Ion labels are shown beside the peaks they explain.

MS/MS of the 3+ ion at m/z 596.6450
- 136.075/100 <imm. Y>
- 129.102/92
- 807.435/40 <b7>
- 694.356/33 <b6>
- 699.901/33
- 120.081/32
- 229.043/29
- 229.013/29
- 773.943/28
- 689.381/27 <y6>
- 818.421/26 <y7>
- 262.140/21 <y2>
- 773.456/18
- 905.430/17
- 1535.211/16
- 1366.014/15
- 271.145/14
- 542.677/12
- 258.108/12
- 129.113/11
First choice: KM(+15.99)LAAYLYEVSQLKD (confidence 90%)
Modifications: oxidation on M2
Chemical formula: C81H130N18O25S
Mass error: -2.4 ppm
Explained intensity: 41%
Protein match: Cytosolic non-specific dipeptidase (CNDP2, Q96KP4)
Taxon: Homo sapiens
Observed mass: 1786.913 Da
Order not fixed by the main ion series: K1-Y6, V10-L13, K14-D15

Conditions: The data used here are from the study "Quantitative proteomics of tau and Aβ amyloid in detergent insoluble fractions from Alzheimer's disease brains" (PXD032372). Sample species: Homo sapiens. Digestion protease: Lys-N. Spectra were acquired by HCD fragmentation; the instrument was Orbitrap Eclipse.